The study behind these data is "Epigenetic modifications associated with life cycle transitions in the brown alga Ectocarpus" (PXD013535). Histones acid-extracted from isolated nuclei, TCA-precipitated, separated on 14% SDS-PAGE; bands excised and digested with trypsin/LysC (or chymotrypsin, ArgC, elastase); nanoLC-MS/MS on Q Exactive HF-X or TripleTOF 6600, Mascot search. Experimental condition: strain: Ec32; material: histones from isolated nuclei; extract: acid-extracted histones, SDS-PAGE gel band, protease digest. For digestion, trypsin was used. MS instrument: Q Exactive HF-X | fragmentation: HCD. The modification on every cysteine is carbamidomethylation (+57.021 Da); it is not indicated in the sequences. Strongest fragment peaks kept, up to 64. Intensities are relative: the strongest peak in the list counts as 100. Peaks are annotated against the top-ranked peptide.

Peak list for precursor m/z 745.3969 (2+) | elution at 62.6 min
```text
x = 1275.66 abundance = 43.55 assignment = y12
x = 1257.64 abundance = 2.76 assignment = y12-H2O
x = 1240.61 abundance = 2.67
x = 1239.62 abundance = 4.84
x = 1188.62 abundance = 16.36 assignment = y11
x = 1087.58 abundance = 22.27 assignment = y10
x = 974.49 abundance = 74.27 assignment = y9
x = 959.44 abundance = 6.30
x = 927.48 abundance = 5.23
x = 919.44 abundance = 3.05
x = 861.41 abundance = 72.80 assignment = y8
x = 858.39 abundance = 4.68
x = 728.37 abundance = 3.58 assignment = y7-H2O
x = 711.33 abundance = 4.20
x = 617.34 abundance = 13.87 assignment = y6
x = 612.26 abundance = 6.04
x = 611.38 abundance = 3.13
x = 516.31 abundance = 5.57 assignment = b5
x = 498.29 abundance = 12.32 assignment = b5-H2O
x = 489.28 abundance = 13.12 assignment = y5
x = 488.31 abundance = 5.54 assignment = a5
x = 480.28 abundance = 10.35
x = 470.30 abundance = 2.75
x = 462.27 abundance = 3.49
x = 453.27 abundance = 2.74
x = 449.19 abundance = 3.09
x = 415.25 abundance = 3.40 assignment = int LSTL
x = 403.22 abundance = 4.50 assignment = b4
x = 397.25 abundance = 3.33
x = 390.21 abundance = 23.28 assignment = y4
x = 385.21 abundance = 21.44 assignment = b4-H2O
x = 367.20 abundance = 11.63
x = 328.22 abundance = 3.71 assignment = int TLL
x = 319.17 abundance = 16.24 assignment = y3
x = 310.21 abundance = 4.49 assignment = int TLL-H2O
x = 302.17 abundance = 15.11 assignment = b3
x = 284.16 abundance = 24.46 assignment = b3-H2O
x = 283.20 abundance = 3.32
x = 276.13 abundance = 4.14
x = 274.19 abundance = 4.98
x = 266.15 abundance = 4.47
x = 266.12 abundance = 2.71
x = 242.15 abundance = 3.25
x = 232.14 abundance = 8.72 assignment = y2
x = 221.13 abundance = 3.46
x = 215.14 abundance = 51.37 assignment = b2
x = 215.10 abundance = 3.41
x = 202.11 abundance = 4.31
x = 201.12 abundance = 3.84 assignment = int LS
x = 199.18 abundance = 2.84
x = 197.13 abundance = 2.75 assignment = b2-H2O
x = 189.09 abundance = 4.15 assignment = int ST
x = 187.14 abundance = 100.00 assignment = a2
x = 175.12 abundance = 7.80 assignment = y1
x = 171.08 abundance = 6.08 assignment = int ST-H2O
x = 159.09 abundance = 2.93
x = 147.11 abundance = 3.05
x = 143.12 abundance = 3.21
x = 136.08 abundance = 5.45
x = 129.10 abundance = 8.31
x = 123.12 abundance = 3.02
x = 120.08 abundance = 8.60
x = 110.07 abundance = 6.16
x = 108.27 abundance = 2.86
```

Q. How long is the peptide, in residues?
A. It contains 14 residues.

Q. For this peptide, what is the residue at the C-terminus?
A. The residue is arginine (R).

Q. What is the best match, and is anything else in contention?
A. TLSTLLDEQVASGR
Reliability: very high, 99%
Lower-ranked matches: none found

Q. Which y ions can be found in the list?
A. y1, y2, y3, y4, y5, y6, y8, y9, y10, y11 and y12.

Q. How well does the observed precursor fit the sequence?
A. Theoretical m/z = 745.3965, thus error = +0.6 ppm.

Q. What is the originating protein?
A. 40S ribosomal protein S8 (Esi_0108_0022, D7FHG3), residues 155 to 168.

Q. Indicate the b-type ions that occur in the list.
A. b2, b3, b4 and b5.